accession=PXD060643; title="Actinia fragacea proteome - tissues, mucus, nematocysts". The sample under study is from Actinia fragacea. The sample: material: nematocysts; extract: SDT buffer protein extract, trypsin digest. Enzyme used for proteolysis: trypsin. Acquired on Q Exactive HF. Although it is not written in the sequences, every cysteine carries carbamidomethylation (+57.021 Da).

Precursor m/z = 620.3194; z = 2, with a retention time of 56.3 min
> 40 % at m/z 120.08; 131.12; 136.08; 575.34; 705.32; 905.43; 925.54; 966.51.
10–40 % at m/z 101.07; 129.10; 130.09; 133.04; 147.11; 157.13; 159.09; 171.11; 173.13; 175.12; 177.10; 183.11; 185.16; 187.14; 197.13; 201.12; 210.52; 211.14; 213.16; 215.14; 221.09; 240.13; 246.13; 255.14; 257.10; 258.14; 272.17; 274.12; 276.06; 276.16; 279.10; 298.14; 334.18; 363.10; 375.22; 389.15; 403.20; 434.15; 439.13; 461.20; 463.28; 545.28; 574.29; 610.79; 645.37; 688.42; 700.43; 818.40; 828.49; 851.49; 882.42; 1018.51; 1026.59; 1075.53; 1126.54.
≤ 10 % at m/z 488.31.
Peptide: LCDYISLVEK
Match confidence: 99%
PTMs: only the fixed ones | Precursor error: +2.1 ppm | Matched intensity: 35% | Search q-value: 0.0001 | Protein match: Band 4.1-like protein 1 isoform X1 (LOC116298809, A0A6P8IC53) | Residues: 37-46 | Neutral mass: 1238.624 Da
Fragment matches:
* 129.10 = y1-H2O
* 130.09 = y1-NH3
* 133.04 = imm C(cam)
* 136.08 = imm Y
* 147.11 = y1
* 246.13 = a2
* 258.14 = y2-H2O
* 274.12 = b2
* 276.16 = y2
* 375.22 = y3
* 389.15 = b3
* 439.13 = int. CDY
* 488.31 = y4
* 575.34 = y5
* 688.42 = y6
* 851.49 = y7
* 966.51 = y8
* 1126.54 = y9
Probable second peptide in the scan: TITPQVLDVVR, charge 2, m/z 620.87; its peaks: y1 175.12, b2 215.14, y6 700.43, y7 828.49, y8 925.54, y9 1026.59